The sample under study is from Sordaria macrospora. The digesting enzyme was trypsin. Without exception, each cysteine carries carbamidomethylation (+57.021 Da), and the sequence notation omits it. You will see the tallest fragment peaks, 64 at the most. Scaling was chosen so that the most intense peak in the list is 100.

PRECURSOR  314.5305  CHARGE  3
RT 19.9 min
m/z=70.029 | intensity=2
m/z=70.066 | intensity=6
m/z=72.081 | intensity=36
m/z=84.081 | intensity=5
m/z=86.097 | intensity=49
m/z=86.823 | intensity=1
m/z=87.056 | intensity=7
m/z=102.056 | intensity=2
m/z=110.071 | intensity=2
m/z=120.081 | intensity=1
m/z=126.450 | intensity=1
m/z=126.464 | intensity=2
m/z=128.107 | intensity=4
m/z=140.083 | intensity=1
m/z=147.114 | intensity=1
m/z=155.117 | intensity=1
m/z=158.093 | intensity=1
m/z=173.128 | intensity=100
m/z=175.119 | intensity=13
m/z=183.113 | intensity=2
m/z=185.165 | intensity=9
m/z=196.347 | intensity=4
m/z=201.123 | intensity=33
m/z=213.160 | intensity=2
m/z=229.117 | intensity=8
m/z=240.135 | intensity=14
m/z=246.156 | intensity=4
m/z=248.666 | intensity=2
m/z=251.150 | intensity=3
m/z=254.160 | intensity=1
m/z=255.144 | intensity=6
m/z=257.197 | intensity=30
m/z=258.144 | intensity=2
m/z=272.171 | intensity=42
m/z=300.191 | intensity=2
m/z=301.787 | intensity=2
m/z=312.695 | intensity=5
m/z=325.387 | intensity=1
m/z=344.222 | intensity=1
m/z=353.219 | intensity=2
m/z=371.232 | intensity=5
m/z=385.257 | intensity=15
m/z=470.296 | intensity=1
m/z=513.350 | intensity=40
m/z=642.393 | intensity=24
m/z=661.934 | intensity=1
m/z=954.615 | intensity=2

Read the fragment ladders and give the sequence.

The uncharged mass of the precursor at m/z 314.5305 (3+) is 940.570 Da.

Take water plus a proton (19.018) as the start and read the y series from the C-terminus:
y1 175.119: +156.101 = R
y2 272.171: +97.052 = P
y3 385.257: +113.086 = L/I
y4 513.350: +128.093 = K
y5 642.393: +129.043 = E
Gap between the last y ion and the whole peptide (MH+): 299.18 = a gap of unknown composition

Take a proton (1.007) as the start and read the b series from the N-terminus:
b2 201.123: +200.116 = a gap consistent with L/I + S, or T + V
b3 300.191: +99.068 = V

Combined: [200.116]VEKLPR. These steps give only the mass of each gap. L = Leu or Ile.

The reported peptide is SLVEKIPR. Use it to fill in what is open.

200.116 Da is SL, whose residues add up to 200.116.
Peptide mass: 940.571 Da (calculated).

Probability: 0.99
Matched peaks:
* 175.119 = y1
* 272.171 = y2
* 385.257 = y3
* 513.350 = y4
* 642.393 = y5
* 371.232 = y6^2+
* 201.123 = b2
* 300.191 = b3
* 158.093 = y1-NH3
* 254.160 = y2-H2O
* 255.144 = y2-NH3
* 248.666 = y4-NH3^2+
* 312.695 = y5-H2O^2+
* 183.113 = b2-H2O
* 173.128 = a2
* 185.165 = internal-LV-CO
* 213.160 = internal-LV
* 229.117 = internal-VE
* 240.135 = internal-EK-H2O
* 258.144 = internal-EK
* 470.296 = internal-LVEK
* 70.066 = immonium P
* 72.081 = immonium V
* 84.081 = immonium K-NH3
* 86.097 = immonium L/I
* 102.056 = immonium E